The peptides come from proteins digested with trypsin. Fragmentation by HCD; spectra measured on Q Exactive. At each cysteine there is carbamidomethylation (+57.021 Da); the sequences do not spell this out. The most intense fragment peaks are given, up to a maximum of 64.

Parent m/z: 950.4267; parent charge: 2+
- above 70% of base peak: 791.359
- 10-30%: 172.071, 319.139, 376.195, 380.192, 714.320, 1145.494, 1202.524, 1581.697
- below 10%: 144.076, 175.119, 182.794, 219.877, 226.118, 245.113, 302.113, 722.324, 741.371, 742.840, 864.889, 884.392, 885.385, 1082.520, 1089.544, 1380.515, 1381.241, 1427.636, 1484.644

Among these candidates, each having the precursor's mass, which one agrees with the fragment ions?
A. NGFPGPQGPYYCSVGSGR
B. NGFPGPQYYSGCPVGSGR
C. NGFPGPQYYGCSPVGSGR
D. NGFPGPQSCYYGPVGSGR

Select A (NGFPGPQGPYYCSVGSGR).

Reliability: very strong, 99%
Fragment annotation:
y15++	791.359
b15	1581.697
y10	1145.494
b3	319.139
y11	1202.524
y13++	714.320
b2	172.071
internal PGPQ	380.192
y4	376.195
y8	885.385
y16++	864.889
internal PQ	226.118
b3-NH3	302.113
y14	1484.644
y13	1427.636
y7	722.324
y14++	742.840
a2	144.076
y17-H2O++	884.392
y1	175.119